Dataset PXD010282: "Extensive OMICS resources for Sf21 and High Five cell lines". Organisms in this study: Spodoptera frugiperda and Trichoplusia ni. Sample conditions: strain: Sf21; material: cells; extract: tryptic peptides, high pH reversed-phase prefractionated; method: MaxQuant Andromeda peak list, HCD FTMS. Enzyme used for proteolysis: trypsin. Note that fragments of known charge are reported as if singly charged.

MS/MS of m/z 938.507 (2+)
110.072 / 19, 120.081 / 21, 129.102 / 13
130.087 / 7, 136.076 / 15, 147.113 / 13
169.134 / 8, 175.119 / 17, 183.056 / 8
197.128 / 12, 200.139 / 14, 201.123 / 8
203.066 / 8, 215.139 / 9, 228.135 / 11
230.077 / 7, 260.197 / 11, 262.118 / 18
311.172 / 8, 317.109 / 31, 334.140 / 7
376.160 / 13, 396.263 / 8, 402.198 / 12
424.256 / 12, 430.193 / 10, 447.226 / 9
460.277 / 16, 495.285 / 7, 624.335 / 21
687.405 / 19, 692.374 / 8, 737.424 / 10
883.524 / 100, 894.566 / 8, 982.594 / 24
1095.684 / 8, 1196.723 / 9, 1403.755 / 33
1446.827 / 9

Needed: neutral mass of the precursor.
1874.999 Da, from (m/z − 1.00728) × 2.

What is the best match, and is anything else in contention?
1. SDNISYTLVPVGGIAELK [confident, 99%]

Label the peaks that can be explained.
{"y9": 883.524, "b3": 317.109, "y10": 982.594, "y7": 687.405, "y4": 460.277, "immonium Y": 136.076, "int NI-CO": 200.139, "y1": 147.113, "y1-H2O": 129.102, "a4": 402.198, "int VP": 197.128, "int PVGGI": 424.256, "y2": 260.197, "int NI": 228.135, "b4": 430.193, "y12": 1196.723, "y14": 1446.827, "int TL": 215.139, "b2": 203.066, "int VP-CO": 169.134, "int PVGG": 311.172, "y11": 1095.684, "int IS": 201.123, "int DN": 230.077, "y1-NH3": 130.087}

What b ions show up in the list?
b2, b3 and b4.